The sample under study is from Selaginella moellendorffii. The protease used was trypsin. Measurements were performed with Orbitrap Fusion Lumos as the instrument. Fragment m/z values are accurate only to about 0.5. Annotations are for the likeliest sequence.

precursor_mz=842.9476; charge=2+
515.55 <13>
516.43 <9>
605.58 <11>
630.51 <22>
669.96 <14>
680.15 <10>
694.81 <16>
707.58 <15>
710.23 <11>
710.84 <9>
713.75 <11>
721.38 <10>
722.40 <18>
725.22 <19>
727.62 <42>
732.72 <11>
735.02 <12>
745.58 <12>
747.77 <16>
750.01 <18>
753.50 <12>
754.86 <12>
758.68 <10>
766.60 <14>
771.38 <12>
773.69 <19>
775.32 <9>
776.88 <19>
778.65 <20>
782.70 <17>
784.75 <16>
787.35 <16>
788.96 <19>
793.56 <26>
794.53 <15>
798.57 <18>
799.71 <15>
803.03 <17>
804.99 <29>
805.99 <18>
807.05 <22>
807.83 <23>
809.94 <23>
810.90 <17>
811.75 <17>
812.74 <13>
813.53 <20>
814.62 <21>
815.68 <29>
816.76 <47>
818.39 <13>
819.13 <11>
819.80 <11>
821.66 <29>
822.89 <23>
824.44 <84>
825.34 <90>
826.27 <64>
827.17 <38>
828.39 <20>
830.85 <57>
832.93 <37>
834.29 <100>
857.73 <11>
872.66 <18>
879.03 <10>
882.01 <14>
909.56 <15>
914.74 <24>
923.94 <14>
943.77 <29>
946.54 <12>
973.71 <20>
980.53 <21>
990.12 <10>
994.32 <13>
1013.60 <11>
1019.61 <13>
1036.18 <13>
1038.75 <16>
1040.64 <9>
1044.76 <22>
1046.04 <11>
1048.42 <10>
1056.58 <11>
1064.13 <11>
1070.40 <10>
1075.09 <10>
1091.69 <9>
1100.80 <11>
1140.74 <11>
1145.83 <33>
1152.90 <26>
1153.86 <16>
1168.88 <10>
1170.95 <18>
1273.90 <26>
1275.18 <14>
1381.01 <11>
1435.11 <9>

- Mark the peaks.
  515.55 -> y5, 630.51 -> y6, 758.68 -> y7, 834.29 -> parent-18^2+, 872.66 -> y8, 943.77 -> y9, 1038.75 -> b10-17, 1044.76 -> y10, 1145.83 -> y11, 1273.90 -> y12, 1381.01 -> b13

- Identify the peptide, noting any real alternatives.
  QLAVQTTANQDPLASK (99%)

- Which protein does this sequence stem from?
  Superoxide dismutase (SELMODRAFT_231474, D8RG13), residues 149 to 164.